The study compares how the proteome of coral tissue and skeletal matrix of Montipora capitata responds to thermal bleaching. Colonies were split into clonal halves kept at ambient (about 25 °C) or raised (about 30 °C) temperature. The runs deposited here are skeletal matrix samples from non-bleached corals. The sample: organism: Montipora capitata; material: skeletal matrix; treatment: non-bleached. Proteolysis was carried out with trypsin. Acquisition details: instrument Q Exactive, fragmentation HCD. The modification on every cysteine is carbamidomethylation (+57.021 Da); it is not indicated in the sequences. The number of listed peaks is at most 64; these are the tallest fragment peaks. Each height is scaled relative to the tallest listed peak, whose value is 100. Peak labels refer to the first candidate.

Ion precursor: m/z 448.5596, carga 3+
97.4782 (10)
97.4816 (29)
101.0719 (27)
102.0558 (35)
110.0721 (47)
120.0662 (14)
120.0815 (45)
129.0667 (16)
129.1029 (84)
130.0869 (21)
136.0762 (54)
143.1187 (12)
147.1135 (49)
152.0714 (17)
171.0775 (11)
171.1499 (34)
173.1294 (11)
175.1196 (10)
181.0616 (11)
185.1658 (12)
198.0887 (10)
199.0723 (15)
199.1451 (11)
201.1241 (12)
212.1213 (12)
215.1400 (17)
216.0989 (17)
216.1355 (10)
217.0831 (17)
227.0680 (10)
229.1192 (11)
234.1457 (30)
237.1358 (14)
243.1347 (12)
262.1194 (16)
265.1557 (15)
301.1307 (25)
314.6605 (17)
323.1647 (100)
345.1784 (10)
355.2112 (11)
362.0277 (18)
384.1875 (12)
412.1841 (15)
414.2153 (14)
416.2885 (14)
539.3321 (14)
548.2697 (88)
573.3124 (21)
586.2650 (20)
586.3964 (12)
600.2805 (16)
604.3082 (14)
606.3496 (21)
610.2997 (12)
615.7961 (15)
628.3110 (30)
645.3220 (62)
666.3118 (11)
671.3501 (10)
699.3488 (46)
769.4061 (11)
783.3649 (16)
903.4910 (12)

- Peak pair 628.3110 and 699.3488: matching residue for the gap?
  Peak-to-peak difference 71.0378; matches alanine (A), residue mass 71.0371.

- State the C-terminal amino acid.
  The residue is lysine (K).

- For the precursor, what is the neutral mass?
  The m/z less the proton mass (1.00728), all multiplied by 3, is 1342.657 Da.

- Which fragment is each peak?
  {"y1 +K": 147.1135, "y2 +S": 234.1457, "y5 +GQE": 548.2697, "y6 +P": 645.3220, "y6++": 323.1647, "y11++": 615.7961, "b3 +IYH": 414.2153, "b5 +VD": 628.3110, "b5++": 314.6605, "b6 +A": 699.3488, "y1-H2O": 129.1029, "y1-NH3": 130.0869, "y2-H2O": 216.1355, "y3-H2O": 345.1784, "b5-H2O": 610.2997, "a6": 671.3501, "internal ES-H2O": 199.0723, "internal ES": 217.0831, "internal HV": 237.1358, "internal YH": 301.1307, "internal PGQE": 412.1841, "immonium Q": 101.0719, "immonium E": 102.0558, "immonium H": 110.0721, "immonium Y": 136.0762}

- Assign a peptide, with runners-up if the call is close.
  IYHVDAPGQESK, probability 99%

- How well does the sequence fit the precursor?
  Computed m/z 448.5579, giving +3.9 ppm error.